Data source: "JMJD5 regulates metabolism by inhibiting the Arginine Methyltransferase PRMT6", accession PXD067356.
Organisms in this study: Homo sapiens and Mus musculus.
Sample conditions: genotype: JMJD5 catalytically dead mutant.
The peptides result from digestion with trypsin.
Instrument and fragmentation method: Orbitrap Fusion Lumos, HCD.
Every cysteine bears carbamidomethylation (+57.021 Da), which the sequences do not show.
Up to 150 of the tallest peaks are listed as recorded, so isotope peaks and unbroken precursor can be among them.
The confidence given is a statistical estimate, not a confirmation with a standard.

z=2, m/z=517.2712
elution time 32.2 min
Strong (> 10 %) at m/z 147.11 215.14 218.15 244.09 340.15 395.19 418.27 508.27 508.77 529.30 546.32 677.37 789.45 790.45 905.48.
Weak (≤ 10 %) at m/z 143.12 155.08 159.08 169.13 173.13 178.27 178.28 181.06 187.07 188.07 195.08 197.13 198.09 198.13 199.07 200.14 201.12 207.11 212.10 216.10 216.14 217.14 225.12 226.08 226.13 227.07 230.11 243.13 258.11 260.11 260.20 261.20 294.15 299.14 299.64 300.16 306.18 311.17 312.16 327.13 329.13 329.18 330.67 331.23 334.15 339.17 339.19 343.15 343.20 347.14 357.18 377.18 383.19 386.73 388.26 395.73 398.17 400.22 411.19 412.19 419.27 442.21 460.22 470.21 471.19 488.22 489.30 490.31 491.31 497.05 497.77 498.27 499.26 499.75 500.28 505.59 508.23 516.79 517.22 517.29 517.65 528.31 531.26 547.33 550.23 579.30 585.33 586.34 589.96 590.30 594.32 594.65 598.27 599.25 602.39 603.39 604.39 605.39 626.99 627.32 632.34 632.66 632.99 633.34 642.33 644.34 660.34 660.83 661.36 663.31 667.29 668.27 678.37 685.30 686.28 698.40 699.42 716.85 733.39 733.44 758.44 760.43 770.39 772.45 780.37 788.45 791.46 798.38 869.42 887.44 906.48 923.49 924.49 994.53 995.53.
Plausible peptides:
1) QDLMQSLAK: confident
Theoretical neutral mass: 1032.5274 Da
Precursor mass error: +0.5 ppm
Explained intensity: 60%
Backbone bonds with an ion: 8 of 8
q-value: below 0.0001
Order taken from the database: none
Assigned peaks: y1 (147.11); y2-18 (200.14); y2-17 (201.12); a2 (216.10); y2 (218.15); b2-18 (226.08); b2-17 (227.07); b2 (244.09); int(MQ) (260.11); int(MQS-18) (329.13); a3 (329.18); y6-17^2+ (330.67); y3 (331.23); b3-18 (339.17); y6^2+ (339.19); b3-17 (340.15); int(MQS) (347.14); b3 (357.18); y7-18^2+ (386.73); y7^2+ (395.73); int(QSLA) (400.22); y4 (418.27); y4 M+1 (419.27); a4 (460.22); b4-18 (470.21); b4-17 (471.19); b4 (488.22); parent-18^2+ (508.27); parent-18^2+ M+1 (508.77); y5-18 (528.31); y5-17 (529.30); y5 (546.32); y5 M+1 (547.33); b5-18 (598.27); b5-17 (599.25); y6-17 (660.34); y6 (677.37); y6 M+1 (678.37); b6-18 (685.30); b6-17 (686.28); y7-18 (772.45); y7 (790.45); y7 M+1 (791.46); b7-18 (798.38); b8-18 (869.42); b8 (887.44); y8 (905.48); y8 M+1 (906.48)
Likely also present: EIGELTQLK/2 at m/z 515.79, with b2 (243.13); y2 (260.20); b3 (300.16); y3 (388.26); y4 (489.30); y5 (602.39); y7 (788.45)